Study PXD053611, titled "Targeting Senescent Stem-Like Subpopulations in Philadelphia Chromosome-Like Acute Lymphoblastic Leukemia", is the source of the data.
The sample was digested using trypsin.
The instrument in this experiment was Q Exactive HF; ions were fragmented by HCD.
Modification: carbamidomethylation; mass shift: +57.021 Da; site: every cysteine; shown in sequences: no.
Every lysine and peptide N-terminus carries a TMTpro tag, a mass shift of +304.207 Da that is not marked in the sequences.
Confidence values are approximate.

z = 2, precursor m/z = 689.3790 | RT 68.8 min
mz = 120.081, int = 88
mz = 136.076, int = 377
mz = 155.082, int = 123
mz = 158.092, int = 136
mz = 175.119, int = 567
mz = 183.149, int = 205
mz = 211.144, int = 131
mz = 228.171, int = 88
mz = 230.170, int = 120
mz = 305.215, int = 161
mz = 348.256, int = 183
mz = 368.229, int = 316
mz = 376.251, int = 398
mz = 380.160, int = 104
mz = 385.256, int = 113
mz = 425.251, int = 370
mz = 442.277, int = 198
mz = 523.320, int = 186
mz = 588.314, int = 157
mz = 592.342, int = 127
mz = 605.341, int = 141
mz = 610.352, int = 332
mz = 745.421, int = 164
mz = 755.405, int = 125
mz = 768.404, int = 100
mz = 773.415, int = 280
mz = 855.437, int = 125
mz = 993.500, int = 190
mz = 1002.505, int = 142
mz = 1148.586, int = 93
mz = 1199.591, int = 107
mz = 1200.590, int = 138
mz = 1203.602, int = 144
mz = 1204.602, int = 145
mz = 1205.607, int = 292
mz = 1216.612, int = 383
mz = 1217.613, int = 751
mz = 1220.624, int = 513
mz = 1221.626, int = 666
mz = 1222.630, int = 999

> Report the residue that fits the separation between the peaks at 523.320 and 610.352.
The residue matching the gap of 87.032 is serine (S), residue mass 87.032.

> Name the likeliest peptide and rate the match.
{"AFSYYGPLR": 0.99}

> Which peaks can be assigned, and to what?
mz,ion
120.081,immonium F
136.076,immonium Y
155.082,internal GP
158.092,y1-17
175.119,y1
183.149,internal PL-28
211.144,internal PL
305.215,intact tag
348.256,a1
368.229,y3-17
376.251,b1
385.256,y3
425.251,y4-17
442.277,y4
523.320,b2
588.314,y5-17
592.342,b3-18
605.341,y5
610.352,b3
745.421,a4
755.405,b4-18
768.404,y6
773.415,b4
855.437,y7
993.500,b6
1002.505,y8

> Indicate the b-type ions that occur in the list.
b1, b2, b3, b4 and b6.